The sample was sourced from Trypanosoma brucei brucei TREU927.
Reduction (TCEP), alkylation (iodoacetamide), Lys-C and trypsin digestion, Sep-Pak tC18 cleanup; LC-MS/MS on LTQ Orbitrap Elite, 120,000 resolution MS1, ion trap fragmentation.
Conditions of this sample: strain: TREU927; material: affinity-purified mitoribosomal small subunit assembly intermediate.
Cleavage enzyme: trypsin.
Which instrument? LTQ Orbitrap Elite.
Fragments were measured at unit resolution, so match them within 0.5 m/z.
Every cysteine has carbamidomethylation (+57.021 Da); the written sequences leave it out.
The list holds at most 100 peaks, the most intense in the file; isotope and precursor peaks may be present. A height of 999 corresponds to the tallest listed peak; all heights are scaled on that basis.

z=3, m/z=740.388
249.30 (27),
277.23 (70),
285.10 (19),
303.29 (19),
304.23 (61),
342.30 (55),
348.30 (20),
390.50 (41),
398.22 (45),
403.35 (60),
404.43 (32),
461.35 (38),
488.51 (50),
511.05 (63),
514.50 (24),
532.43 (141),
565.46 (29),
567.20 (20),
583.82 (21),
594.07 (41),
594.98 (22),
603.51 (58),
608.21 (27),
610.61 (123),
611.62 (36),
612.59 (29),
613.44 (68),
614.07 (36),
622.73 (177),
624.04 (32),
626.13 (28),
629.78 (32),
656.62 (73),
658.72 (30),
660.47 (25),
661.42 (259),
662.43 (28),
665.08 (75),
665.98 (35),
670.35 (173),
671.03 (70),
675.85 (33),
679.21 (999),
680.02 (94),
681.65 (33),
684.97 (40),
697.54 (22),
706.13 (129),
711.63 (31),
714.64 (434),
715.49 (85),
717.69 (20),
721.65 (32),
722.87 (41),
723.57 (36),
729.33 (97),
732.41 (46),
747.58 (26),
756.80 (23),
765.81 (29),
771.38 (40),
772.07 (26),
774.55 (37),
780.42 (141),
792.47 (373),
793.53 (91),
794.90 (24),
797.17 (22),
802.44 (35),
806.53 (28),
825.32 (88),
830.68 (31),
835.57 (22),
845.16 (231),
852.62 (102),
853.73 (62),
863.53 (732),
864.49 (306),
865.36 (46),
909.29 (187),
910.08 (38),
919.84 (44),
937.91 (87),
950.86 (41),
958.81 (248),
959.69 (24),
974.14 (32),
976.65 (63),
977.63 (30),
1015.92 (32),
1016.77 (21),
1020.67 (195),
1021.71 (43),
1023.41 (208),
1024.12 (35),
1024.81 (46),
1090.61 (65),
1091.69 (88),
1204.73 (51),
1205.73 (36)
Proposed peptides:
- RLQLVELYNNLAMEEVER: almost certain, 99%
Elemental formula: C96H159N27O31S
Cleavages seen: 11 of 17
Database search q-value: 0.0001
Protein match: Uncharacterized protein (Tb05.1P6.750, Q57ZP8)
Protein positions: 161-178
Peak identities:
304.23	y2
403.35	y3
532.43	y4
661.42	y5
792.47	y6
863.53	y7
976.65	y8
1090.61	y9
1204.73	y10
610.61	b5
852.62	b7
565.46	b9++
622.73	b10++
679.21	b11++
714.64	b12++
780.42	b13++
909.29	b15++
958.81	b16++
1023.41	b17++ or y17-H2O++
611.62	b5 M+1
662.43	y5 M+1
793.53	y6 M+1
853.73	b7 M+1
864.49	y7 M+1
977.63	y8 M+1
1205.73	y10 M+1